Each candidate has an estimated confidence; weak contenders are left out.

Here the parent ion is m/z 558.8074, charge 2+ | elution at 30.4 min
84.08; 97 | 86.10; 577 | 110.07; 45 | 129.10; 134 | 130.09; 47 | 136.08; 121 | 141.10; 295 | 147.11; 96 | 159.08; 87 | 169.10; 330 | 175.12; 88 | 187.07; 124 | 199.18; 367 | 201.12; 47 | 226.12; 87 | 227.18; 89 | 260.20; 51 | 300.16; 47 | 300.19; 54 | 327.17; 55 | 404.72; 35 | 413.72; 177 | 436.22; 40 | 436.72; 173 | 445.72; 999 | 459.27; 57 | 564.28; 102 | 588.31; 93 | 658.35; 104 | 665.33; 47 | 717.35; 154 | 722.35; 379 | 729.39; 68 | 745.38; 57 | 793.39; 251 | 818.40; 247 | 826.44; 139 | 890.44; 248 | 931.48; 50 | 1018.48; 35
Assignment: LIPAGTGAAM[+15.9949]AK
Probability: 50%
Competing matches: LIPAGTGAAMSK 50%
The fragments do not clearly separate these candidates.
Observed mass: 1115.600 Da
Fragment ions (top candidate): 147.11: y1 | 436.22: y4 | 564.28: y6 | 665.33: y7 | 722.35: y8 | 793.39: y9 | 890.44: y10 | 445.72: y10^2 | 227.18: b2 | 129.10: y1-18 | 130.09: y1-17 | 201.12: y2-17 | 658.35: y8-64 | 729.39: y9-64 | 826.44: y10-64 | 413.72: y10-64^2 | 436.72: y10-18^2 | 199.18: a2 | 141.10: int. PA-28 | 159.08: int. GT | 169.10: int. PA | 226.12: int. PAG | 327.17: int. PAGT | 84.08: immonium K-17 | 86.10: immonium L/I
Probably mixed in: DALTEEGVQR (2+, m/z 559.28): 175.12: y1 | 187.07: b2 | 300.16: b3 | 459.27: y4 | 588.31: y5 | 717.35: y6 | 818.40: y7 | 931.48: y8

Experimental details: The specimen is from Methylocystis hydrogenophila. Experimental condition: strain: SC2; material: cells. The proteins underwent trypsin digestion. For these measurements the instrument was Q Exactive.